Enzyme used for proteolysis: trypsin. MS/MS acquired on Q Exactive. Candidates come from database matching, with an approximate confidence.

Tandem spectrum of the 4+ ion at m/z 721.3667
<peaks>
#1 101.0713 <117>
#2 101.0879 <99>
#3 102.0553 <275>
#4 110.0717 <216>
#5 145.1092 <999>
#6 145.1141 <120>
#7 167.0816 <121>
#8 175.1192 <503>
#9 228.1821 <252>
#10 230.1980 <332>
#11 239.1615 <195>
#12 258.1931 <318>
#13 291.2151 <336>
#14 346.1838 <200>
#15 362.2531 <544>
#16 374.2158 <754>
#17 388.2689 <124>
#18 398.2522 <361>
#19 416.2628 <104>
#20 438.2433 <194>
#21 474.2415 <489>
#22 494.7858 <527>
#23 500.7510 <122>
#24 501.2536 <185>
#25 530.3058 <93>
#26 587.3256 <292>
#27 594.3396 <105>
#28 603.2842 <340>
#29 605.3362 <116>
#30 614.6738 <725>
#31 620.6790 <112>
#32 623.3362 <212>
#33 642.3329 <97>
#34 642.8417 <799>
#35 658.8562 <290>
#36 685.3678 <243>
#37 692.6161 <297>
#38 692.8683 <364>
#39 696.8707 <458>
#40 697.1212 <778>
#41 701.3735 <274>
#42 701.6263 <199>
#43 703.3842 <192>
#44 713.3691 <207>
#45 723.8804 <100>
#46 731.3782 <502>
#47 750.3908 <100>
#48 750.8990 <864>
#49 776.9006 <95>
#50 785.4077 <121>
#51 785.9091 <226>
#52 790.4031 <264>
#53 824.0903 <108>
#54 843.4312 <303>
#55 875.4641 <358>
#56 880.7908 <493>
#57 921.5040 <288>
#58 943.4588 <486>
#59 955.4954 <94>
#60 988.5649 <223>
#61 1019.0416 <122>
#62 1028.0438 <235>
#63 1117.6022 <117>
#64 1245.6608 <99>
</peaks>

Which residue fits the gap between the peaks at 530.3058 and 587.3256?
A difference of 57.0198 is observed; it matches glycine (G), residue mass 57.0215.

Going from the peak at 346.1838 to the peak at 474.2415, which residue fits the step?
Measured gap 128.0577 versus residue mass 128.0586: a match to glutamine (Q).

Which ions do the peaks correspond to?
175.1192 [y1]; 346.1838 [y3]; 474.2415 [y4]; 603.2842 [y5]; 438.2433 [y6^2]; 988.5649 [y7]; 494.7858 [y7^2]; 1117.6022 [y8]; 1245.6608 [y9]; 623.3362 [y9^2]; 658.8562 [y10^2]; 750.8990 [y12^2]; 258.1931 [b1]; 416.2628 [b3]; 530.3058 [b5]; 587.3256 [b6]; 731.3782 [b8]; 943.4588 [b10]; 785.4077 [y13-H3PO4^2]; 921.5040 [y14-H3PO4^2]; 398.2522 [b3-H2O]; 713.3691 [b8-H2O]; 642.8417 [b12-H3PO4^2]; 955.4954 [b18-H3PO4^2]; 230.1980 [a1]; 388.2689 [a3]; 703.3842 [a8]; 696.8707 [prec-H3PO4^4]; 101.0713 [imm Q]; 102.0553 [imm E]; 145.1092 [whole tag]; 697.1212 [prec-H3PO4^4 M+1]; 785.9091 [y13-H3PO4^2 M+1]

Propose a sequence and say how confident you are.
[iTRAQ4plex]-LGTGGGGSPDK[iTRAQ4plex]S[Phospho]PSAQELK[iTRAQ4plex]EQGNR
Assignment confidence: 0.99

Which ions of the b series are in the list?
b1, b3, b5, b6, b8 and b10.

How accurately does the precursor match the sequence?
That is an error of +2.8 ppm, since the calculated m/z is 721.3647.

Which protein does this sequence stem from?
E3 ubiquitin-protein ligase CHIP (Stub1, Q9WUD1), residues 13 to 36.

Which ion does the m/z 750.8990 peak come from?
m/z 750.8990 corresponds to y12^2, i.e. the last 12 residues (PSAQELKEQGNR), charge 2+.